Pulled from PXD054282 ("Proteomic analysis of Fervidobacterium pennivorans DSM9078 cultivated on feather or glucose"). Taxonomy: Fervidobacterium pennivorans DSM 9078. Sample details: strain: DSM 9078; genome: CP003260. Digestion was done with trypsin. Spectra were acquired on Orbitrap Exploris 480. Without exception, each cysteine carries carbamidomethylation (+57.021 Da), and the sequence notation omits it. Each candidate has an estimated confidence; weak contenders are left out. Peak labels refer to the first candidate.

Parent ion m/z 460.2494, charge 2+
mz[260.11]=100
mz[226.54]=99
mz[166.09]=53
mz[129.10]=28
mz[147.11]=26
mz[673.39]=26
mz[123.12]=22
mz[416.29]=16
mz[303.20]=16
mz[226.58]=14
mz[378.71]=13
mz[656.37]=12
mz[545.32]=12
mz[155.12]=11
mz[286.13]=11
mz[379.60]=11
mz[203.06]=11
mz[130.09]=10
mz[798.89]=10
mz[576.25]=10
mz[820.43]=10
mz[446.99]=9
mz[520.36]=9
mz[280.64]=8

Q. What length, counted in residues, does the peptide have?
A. Its length is 8 residues.

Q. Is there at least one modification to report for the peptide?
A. Yes. On the peptide: oxidation on M2.

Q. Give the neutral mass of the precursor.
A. (m/z − 1.00728) × 2 = 918.484 Da.

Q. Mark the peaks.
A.
y1-H2O	129.10
y1-NH3	130.09
y1	147.11
y3	303.20
y4	416.29
y6-NH3	656.37
y6	673.39
y7	820.43

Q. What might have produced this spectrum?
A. VM(ox)QELGVK (confidence 0.99)

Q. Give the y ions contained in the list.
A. y1, y3, y4, y6 and y7.

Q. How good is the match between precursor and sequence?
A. Since the calculated m/z is 460.2495, the error works out to -0.2 ppm.